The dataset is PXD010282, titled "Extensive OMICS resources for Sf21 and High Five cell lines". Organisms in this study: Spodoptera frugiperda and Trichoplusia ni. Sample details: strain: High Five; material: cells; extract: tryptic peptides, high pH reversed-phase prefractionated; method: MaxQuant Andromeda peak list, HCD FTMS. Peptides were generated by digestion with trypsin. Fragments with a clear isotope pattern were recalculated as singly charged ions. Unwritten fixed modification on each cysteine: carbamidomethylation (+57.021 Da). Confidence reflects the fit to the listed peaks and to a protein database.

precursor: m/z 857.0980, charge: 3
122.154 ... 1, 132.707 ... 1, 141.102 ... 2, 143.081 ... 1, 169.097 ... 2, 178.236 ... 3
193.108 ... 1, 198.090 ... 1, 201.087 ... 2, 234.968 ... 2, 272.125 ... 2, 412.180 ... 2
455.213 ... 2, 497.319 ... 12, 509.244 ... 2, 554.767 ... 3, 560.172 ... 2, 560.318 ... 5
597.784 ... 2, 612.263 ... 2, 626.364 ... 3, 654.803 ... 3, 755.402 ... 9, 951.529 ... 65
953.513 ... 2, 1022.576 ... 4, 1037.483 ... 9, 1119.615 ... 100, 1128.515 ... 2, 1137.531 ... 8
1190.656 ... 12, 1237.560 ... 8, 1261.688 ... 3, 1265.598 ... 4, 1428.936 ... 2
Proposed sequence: (carb)-GPWNKPQADAEAAAPAPVEEPKPR (likely, 80%); else other (unlikely, 20%)
Precursor neutral mass: 2568.272 Da
Labelled peaks: internal AP-CO 141.102 | internal AA 143.081 | internal AP 169.097 | b2+ 198.090 | internal AE 201.087 | internal AEA 272.125 | internal PQAD 412.180 | internal PVEE 455.213 | y4+ 497.319 | b10++ 554.767 | y10++ 560.318 | internal PQADAE 612.263 | y5+ 626.364 | b12++ 654.803 | y6+ 755.402 | y8+ 951.529 | y9+ 1022.576 | b9+ 1037.483 | y10+ 1119.615 | y11+ 1190.656 | b11+ 1237.560 | y12+ 1261.688